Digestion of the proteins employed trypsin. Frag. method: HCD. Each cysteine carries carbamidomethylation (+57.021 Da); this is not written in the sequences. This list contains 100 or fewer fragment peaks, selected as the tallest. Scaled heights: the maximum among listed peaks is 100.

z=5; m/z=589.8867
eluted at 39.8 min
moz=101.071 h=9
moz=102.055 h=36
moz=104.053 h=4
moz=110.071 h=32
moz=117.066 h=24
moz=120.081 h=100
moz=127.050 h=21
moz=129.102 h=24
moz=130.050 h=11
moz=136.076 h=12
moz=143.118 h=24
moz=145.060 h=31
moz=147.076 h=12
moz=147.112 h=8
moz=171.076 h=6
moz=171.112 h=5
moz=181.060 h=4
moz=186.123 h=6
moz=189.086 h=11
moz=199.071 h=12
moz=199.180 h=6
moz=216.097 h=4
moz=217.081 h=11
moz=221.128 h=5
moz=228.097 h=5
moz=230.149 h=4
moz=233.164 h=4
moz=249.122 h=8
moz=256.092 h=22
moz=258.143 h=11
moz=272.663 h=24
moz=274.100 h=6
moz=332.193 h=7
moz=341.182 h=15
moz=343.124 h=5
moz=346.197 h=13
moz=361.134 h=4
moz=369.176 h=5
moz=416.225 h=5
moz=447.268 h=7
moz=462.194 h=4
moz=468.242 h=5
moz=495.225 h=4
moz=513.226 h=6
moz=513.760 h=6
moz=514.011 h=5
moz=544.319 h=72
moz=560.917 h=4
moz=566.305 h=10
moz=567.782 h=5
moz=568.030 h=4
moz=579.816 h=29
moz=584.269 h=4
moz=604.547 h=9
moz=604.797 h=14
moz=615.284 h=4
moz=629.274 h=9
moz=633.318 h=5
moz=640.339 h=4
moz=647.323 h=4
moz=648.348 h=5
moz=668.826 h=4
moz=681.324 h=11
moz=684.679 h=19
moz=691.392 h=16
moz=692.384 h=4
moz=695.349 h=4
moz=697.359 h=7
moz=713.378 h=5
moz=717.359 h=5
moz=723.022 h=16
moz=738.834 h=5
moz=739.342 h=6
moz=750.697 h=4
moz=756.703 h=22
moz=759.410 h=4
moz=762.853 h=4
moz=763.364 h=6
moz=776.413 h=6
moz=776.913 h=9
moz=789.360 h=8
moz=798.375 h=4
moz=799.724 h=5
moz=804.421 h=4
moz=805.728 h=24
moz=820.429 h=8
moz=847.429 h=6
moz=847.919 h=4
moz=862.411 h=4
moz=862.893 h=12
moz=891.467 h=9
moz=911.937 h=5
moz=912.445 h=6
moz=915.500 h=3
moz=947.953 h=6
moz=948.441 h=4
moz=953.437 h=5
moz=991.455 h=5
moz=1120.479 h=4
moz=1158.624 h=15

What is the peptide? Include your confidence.
#1 GSESGIFTN(deam)TKESSSHHPGIAEFPSRGK | 95%

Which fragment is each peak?
imm. E: 102.055
imm. H: 110.071
a_2: 117.066
imm. F: 120.081
b_2-H2O: 127.050
y_1-H2O: 129.102
int GI-CO: 143.118
b_2: 145.060
y_1: 147.112
int GI: 171.112
y_2-H2O: 186.123
int SE-CO: 189.086
int SE-H2O: 199.071
int SE: 217.081
int FT-CO: 221.128
int TK: 230.149
int FT: 249.122
b_3-H2O: 256.092
int KE: 258.143
y_5(2+): 272.663
b_3: 274.100
b_4-H2O: 343.124
y_6(2+): 346.197
b_4: 361.134
y_4: 447.268
int PGIAE: 468.242
b_6-H2O: 513.226
y_5: 544.319
y_11(2+): 579.816
y_12(2+): 648.348
y_19(3+): 684.679
y_6: 691.392
y_20(3+): 723.022
y_21(3+): 756.703
y_22(3+): 805.728
y_7: 820.429
y_16(2+): 847.429
y_8: 891.467
y_17(2+): 911.937
y_17(2+) iso1: 912.445
y_11: 1158.624

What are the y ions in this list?
y1, y4, y5, y6, y7, y8, y11, y12, y16, y17, y19, y20, y21 and y22.

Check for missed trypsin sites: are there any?
Yes: after K11 and R26 (2 in all).